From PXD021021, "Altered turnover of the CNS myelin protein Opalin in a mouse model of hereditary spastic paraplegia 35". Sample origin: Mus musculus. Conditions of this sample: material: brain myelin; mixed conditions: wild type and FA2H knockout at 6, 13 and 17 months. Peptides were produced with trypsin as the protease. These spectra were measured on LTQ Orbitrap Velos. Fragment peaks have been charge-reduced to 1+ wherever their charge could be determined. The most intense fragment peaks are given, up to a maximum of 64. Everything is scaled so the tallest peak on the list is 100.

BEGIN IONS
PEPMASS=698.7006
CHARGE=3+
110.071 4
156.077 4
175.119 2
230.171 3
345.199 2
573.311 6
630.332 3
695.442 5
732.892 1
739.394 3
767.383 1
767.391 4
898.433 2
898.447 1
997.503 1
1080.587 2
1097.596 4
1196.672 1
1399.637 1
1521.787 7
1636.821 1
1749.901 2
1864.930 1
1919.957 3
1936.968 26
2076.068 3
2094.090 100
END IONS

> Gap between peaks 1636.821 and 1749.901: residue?
The step is 113.080; leucine or isoleucine (L/I) has residue mass 113.084 and matches it.

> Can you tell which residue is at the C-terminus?
That is arginine (R).

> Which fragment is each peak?
imm(H) 110.071; y1 175.119; whole tag 230.171; b1 345.199; b3 573.311; b4 630.332; y3 695.442; y9^2 732.892; a5 739.394; b5 767.391; b6 898.433; b7 997.503; y6 1097.596; y7 1196.672; y10 1521.787; y11 1636.821; y12 1749.901; p 2094.090

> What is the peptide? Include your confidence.
* (+229.16)-DIDGHMVC(+71.04)LDK(+229.16)YR: very high, 99%

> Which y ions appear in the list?
y1, y3, y6, y7, y9, y10, y11 and y12.

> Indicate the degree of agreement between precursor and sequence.
Theory gives m/z 698.7007; the error is then -0.2 ppm.

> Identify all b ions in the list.
b1, b3, b4, b5, b6 and b7.